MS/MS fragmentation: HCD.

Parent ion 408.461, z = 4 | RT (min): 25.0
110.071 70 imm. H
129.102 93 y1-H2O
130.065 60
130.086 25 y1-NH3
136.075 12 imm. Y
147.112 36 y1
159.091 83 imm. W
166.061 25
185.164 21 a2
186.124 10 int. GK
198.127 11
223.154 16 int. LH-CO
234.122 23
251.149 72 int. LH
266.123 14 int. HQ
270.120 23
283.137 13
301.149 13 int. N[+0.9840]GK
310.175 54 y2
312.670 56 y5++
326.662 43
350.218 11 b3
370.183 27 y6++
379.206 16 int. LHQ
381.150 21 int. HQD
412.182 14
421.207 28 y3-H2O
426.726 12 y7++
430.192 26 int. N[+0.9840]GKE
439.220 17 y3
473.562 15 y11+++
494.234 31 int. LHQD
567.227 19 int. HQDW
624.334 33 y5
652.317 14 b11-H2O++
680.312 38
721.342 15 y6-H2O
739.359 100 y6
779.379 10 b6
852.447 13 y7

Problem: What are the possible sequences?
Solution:
1) VLHQDWLN[+0.9840]GKEYK: 99%